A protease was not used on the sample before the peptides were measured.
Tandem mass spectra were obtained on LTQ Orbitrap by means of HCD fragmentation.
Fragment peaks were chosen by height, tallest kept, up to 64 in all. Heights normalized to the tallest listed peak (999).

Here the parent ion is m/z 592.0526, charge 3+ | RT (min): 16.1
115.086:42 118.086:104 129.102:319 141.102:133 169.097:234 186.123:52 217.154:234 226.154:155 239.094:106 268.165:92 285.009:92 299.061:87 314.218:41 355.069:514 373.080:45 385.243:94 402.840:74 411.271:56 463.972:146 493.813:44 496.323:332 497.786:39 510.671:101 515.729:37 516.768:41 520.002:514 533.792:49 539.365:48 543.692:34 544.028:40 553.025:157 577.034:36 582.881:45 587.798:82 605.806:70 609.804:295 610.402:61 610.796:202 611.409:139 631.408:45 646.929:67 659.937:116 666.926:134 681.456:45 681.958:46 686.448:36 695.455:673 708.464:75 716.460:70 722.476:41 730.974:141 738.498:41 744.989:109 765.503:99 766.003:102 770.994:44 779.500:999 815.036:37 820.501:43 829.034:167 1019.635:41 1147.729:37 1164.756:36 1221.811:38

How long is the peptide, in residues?
A total of 18 residues.

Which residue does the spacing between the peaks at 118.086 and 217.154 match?
gap=99.068; residue=valine (V); residue mass=99.068

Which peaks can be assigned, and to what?
118.086 y1; 217.154 y2; 226.154 b2; 268.165 int(VAP); 314.218 int(KGK); 385.243 y4; 411.271 b4; 539.365 b5; 582.881 y12 2+; 610.402 b6; 611.409 b12 2+; 659.937 b13 2+; 686.448 b14-H2O 2+; 695.455 b14 2+; 738.498 b7; 770.994 b16-NH3 2+; 779.500 b16 2+; 829.034 b17 2+; 1221.811 b12

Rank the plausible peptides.
PKGKKAKGKKVAPAPAVV (confidence 0.99)

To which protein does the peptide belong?
Large ribosomal subunit protein eL8 (RPL7A, P62424), residues 2 to 19.